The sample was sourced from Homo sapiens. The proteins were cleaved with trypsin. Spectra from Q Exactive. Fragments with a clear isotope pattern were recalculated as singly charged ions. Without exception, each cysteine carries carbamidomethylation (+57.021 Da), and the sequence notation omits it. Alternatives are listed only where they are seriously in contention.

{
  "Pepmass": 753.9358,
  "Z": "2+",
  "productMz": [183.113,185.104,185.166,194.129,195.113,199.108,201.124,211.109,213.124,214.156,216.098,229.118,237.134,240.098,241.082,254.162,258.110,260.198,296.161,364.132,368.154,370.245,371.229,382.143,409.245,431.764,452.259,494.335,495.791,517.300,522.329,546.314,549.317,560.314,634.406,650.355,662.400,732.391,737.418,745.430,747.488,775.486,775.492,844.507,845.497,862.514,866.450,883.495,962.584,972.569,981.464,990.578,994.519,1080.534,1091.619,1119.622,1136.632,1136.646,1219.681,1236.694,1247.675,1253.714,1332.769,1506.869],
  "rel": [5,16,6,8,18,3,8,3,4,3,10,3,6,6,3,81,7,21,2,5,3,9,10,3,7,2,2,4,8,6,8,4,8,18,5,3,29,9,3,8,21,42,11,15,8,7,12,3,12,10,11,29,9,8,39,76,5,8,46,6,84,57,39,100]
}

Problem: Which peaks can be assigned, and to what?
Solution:
260.20	y2 +IK
517.30	y4 +EQ
732.39	y6 +SQ
1253.71	y11
254.16	b2 +PR
549.32	b5 +PPT
662.40	b6 +L
775.49	b7 +L
862.51	b8 +S
431.76	b8++
990.58	b9 +Q
495.79	b9++
1119.62	b10 +E
560.31	b10++
1247.68	b11 +Q
370.25	y3-H2O
371.23	y3-NH3
1236.69	y11-NH3
237.13	b2-NH3
844.51	b8-H2O
845.50	b8-NH3
972.57	b9-H2O
634.41	a6
747.49	a7
962.58	a9
1091.62	a10
1219.68	a11
745.43	precursor-NH3++
1506.87	precursor
183.11	int LS-H2O
195.11	int PP
199.11	int PT
201.12	int LS
216.10	int SQ
240.10	int QE-H2O
258.11	int QE
296.16	int PPT
409.25	int PPTL
522.33	int PPTLL

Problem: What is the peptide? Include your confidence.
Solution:
1) PRPPTLLSQEQIK [high]

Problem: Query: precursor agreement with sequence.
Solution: The expected m/z is 753.9356, making the error +0.3 ppm.

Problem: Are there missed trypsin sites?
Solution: There are none.